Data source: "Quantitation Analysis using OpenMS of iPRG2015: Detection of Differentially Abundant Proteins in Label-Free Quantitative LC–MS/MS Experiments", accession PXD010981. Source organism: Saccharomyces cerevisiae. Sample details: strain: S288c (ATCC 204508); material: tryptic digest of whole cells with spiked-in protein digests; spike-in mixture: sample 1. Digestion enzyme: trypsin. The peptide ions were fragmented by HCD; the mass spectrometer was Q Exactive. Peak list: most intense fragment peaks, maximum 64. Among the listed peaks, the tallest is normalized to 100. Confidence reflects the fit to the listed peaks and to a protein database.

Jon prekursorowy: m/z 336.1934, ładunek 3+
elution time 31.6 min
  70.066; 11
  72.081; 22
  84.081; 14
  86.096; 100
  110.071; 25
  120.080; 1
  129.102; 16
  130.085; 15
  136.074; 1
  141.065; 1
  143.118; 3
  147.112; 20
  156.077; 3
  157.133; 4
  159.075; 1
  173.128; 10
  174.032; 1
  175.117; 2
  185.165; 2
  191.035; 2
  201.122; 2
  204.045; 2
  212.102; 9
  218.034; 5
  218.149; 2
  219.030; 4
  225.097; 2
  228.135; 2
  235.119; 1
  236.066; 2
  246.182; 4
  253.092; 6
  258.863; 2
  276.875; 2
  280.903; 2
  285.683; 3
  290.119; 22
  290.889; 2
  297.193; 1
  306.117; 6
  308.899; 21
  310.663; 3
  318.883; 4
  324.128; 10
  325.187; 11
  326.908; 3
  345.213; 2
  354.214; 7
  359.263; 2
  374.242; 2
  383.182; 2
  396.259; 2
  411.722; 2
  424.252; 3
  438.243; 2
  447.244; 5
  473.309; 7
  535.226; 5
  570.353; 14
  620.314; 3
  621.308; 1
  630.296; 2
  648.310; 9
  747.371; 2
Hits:
  IADHPNIVK, 0.99
PTMs: none
Molecular formula: C45H75N13O13
Error: -2.3 ppm
Matched intensity: 72%
Cleavages seen: 8 of 8
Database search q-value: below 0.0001
Protein: Protein kinase MCK1 (MCK1, P21965)
Position in protein: 86-94
Species: Saccharomyces cerevisiae
Neutral mass: 1005.558 Da
Residues the ladder does not order: none
Annotation:
| m/z | ion |
|---|---|
| 147.112 | y1 +K |
| 246.182 | y2 +V |
| 359.263 | y3 +I |
| 473.309 | y4 +N |
| 570.353 | y5 +P |
| 285.683 | y5²⁺ |
| 354.214 | y6²⁺ +H |
| 411.722 | y7²⁺ +D |
| 447.244 | y8²⁺ +A |
| 648.310 | b6 |
| 129.102 | y1-H2O |
| 130.085 | y1-NH3 |
| 438.243 | y8-H2O²⁺ |
| 630.296 | b6-H2O |
| 157.133 | a2 |
| 620.314 | a6 |
| 212.102 | internal PN |
| 225.097 | internal DH-CO |
| 228.135 | internal NI |
| 235.119 | internal HP |
| 253.092 | internal DH |
| 324.128 | internal ADH |
| 325.187 | internal PNI |
| 424.252 | internal PNIV |
| 70.066 | imm. P |
| 72.081 | imm. V |
| 84.081 | imm. K-NH3 |
| 86.096 | imm. L/I |
| 110.071 | imm. H |